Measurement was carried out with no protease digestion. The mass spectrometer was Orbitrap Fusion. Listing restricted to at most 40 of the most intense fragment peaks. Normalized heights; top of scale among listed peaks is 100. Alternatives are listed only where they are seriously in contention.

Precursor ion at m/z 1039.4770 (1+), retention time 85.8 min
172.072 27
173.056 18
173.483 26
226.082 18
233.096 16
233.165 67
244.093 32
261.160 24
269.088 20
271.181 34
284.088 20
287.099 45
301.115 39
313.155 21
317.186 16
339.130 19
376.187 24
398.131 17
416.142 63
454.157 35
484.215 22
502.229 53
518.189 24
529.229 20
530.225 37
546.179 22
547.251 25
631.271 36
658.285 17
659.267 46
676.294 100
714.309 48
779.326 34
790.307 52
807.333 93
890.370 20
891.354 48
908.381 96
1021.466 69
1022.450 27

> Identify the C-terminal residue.
L/I = leucine or isoleucine.

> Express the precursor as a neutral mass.
Take the m/z, subtract 1.00728, multiply what remains by 1, and you get 1038.470 Da.

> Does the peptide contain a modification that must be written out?
None to report.

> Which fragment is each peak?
[(779.326, "y7"), (261.160, "b2"), (376.187, "b3"), (547.251, "b5"), (676.294, "b6"), (807.333, "b7"), (908.381, "b8"), (530.225, "b5-NH3"), (658.285, "b6-H2O"), (659.267, "b6-NH3"), (790.307, "b7-NH3"), (890.370, "b8-H2O"), (891.354, "b8-NH3"), (233.165, "a2"), (1021.466, "precursor-H2O"), (1022.450, "precursor-NH3"), (172.072, "int(GN)"), (173.056, "int(DG)"), (226.082, "int(NE-H2O)"), (233.096, "int(MT)"), (244.093, "int(NE)"), (287.099, "int(DGN)"), (301.115, "int(GNE)"), (416.142, "int(DGNE)")]

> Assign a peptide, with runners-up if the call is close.
FLDGNEMTL
Match confidence: 99%

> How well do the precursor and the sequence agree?
Against the calculated m/z of 1039.4765, the error is +0.5 ppm.

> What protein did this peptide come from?
Chloride intracellular channel protein 4 (CLIC4, Q9Y696), residues 178 to 186.

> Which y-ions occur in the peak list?
y7.

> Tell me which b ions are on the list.
b2, b3, b5, b6, b7 and b8.